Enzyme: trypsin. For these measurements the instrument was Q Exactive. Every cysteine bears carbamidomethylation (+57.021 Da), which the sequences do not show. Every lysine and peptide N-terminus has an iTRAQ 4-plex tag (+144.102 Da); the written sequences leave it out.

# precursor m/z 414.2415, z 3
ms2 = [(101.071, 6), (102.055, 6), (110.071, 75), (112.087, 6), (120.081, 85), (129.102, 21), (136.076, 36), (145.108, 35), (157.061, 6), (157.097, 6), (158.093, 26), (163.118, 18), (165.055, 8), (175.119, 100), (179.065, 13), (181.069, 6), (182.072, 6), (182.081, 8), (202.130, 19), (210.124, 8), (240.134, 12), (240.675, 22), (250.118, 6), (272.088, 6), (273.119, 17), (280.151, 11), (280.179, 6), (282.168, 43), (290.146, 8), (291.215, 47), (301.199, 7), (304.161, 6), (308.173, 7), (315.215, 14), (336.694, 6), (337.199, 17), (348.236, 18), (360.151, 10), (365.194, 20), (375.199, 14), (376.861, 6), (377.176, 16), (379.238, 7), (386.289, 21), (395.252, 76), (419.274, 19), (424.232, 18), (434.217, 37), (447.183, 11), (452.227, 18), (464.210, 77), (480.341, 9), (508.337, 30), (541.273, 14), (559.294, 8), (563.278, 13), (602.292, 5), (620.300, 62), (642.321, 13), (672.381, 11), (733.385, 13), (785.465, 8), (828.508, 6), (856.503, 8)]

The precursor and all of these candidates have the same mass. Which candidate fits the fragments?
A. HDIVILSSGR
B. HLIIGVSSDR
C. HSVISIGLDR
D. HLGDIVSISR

The answer is HLIIGVSSDR, option B.

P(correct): 99%
Annotated peaks: 110.071 = immonium H, 112.087 = immonium R-NH3, 129.102 = GV-CO internal, 145.108 = whole tag, 157.097 = GV internal, 158.093 = y1-NH3, 175.119 = y1, 273.119 = y2-NH3, 282.168 = b1, 290.146 = y2, 360.151 = y3-NH3, 377.176 = y3, 395.252 = b2, 447.183 = y4-NH3, 464.210 = y4, 480.341 = a3, 508.337 = b3, 563.278 = y5, 602.292 = y6-H2O, 620.300 = y6, 733.385 = y7